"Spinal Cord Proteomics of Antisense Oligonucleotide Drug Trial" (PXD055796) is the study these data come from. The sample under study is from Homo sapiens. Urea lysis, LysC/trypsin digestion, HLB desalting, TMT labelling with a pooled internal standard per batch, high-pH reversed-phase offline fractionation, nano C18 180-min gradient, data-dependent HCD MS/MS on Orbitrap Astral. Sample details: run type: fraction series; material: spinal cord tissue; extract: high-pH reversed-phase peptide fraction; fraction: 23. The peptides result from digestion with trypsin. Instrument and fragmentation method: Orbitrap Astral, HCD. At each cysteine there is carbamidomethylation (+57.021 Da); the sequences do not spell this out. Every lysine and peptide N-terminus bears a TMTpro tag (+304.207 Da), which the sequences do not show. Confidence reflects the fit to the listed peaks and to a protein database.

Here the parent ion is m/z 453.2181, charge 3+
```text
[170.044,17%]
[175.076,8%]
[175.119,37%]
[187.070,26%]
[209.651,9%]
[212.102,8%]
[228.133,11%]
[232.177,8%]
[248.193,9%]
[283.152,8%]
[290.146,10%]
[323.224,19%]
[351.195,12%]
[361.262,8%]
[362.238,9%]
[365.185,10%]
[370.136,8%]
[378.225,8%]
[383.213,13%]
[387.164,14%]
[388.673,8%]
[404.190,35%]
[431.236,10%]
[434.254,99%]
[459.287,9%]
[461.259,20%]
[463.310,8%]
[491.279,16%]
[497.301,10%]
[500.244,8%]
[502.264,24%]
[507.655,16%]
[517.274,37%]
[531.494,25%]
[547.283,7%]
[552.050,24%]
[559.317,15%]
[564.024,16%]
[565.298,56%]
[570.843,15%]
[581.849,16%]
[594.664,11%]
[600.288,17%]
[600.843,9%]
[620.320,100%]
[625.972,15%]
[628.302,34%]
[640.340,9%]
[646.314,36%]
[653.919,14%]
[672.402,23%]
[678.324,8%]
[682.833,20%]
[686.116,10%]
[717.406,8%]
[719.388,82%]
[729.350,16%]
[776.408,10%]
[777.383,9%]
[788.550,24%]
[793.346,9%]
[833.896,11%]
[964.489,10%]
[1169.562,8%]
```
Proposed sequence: EMM(ox)ELNDR
Estimated probability: 99%
Modifications: oxidation on M3 | Chemical formula: C48[13C]7H93N13[15N]2O20S2 | Monoisotopic mass: 1356.6338 Da | Precursor error: -1.0 ppm | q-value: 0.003 | Protein match: Glial fibrillary acidic protein (GFAP, P14136)
Fragment annotation:
- 434.254: b1
- 565.298: b2
- 175.119: y1
- 517.274: y4
- 646.314: y5
- 404.190: y3
- 628.302: y5-H2O
- 729.350: y6-CH4SO
- 387.164: y3-NH3
- 290.146: y2
- 793.346: y6
- 500.244: y4-NH3
- 547.283: b2-H2O